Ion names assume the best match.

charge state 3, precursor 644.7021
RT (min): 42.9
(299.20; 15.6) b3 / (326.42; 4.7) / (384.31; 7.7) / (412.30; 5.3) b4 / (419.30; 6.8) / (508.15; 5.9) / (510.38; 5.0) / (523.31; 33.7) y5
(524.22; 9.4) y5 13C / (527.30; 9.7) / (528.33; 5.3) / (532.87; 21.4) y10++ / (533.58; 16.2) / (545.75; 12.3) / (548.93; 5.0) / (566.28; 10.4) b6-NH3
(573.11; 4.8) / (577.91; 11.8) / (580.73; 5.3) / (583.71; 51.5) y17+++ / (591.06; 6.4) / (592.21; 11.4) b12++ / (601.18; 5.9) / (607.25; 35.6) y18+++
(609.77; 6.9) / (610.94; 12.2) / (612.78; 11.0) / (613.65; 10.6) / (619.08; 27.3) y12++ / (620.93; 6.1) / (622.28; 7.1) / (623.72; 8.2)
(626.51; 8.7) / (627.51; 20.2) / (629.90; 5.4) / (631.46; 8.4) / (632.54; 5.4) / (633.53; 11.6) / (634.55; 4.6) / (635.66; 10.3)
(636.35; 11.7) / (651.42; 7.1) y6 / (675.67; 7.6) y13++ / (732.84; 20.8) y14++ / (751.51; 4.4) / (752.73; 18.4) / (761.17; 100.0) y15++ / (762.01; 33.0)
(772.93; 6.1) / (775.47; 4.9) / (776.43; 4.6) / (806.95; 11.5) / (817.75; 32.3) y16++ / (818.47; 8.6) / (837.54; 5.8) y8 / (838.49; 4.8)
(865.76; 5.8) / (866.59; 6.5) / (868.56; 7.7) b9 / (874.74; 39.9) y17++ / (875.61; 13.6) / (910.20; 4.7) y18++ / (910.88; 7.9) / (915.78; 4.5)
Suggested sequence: IANLGNLGDKVSVKGGYAR - 99%
Formula: C84H142N26O26; Precursor error: +13.2 ppm; Cleavages seen: 12 of 18; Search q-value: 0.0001; Measured neutral mass: 1931.084 Da

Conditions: Recorded for this sample: organism: Azotobacter chroococcum; strain: NCIMB 8003; material: cells. Protease for the digest: trypsin. Setup: Orbitrap Fusion, CID. Fragments were measured at unit resolution, so match them within 0.5 m/z.